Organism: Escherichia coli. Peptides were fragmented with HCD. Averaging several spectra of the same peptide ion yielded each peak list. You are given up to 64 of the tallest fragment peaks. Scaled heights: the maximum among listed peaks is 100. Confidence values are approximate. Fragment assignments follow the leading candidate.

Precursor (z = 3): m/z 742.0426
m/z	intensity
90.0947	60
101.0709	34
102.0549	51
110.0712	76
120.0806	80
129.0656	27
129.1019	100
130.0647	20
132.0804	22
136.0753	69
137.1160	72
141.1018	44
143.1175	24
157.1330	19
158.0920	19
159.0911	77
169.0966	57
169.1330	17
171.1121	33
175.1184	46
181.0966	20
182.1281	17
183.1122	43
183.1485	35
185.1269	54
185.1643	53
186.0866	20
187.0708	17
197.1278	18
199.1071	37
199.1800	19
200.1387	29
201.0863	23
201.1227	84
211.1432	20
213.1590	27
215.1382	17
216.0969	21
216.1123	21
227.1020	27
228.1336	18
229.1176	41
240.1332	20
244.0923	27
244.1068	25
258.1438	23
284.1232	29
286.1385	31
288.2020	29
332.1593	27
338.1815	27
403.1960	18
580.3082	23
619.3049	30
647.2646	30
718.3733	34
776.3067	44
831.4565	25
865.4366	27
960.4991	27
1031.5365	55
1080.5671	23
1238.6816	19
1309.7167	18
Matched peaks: Imm-E at 102.05, Imm-F at 120.08, Imm-Y at 136.08, y1-17 at 158.09, y1 at 175.12, b3 at 332.16, y2 at 338.18, b4 at 403.20, y4 at 580.31, b6 at 647.26, b7 at 776.31, y7 at 865.44, y9 at 1080.57
Possible peptides:
  (prop)-AGFAEDEVVAVSKLGDIEYR | 90%
Elemental formula: C99H154N24O34
Monoisotopic mass: 2223.1059 Da
Backbone bonds with an ion: 9 of 19